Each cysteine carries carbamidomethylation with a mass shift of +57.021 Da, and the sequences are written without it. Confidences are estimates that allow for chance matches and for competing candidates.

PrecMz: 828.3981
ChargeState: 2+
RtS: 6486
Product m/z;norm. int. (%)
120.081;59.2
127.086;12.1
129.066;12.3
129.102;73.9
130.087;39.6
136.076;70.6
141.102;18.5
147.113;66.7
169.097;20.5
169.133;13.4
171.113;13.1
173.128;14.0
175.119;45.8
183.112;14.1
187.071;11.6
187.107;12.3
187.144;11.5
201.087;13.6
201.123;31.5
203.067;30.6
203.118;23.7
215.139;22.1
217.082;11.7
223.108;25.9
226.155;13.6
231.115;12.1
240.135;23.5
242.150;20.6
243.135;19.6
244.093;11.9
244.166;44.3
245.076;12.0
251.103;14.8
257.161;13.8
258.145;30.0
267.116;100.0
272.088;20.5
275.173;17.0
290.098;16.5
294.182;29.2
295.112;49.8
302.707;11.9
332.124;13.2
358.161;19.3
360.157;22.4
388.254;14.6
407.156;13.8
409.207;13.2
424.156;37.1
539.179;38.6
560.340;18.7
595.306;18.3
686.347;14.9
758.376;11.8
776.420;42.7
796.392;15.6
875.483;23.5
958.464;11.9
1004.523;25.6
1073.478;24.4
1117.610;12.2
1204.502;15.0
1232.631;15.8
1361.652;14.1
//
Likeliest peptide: M[Oxidation]FEDLEVSEATLQK [firm]
PTMs: oxidation on M1; Theoretical neutral mass: 1654.7760 Da; Bonds covered: 10 of 13; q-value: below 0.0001; From protein: Spindle-defective protein 5 (spd-5, P91349); Protein positions: 745-758; Measured neutral mass: 1654.782 Da; Order taken from the database: M1-F2, S8-E9, A10-T11
Ion assignments: 267.116 is a2, 129.102 is y1-H2O, 147.113 is y1, 120.081 is imm F, 295.112 is b2, 776.420 is y7, 130.087 is y1-NH3, 539.179 is b4, 424.156 is b3, 258.145 is y2-NH3, 1004.523 is y9, 875.483 is y8, 360.157 is b3-CH4SO, 358.161 is int. EDL, 560.340 is y5, 275.173 is y2, 1232.631 is y11, 796.392 is precursor-CH4SO^2, 388.254 is y3, 257.161 is y2-H2O, 1117.610 is y10, 231.115 is b2-CH4SO
Further peaks fit a co-eluting peptide: SDSYMDAEYSVDFK, 2+, precursor 828.84. Ions: 203.067 is b2, 290.098 is b3, 294.182 is y2, 409.207 is y3, 595.306 is y5, 758.376 is y6, 1073.478 is y9

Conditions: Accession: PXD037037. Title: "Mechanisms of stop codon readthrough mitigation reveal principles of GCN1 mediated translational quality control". The study covers Caenorhabditis elegans and Homo sapiens. The digesting enzyme was trypsin. Spectra from Q Exactive HF, fragmentation method HCD.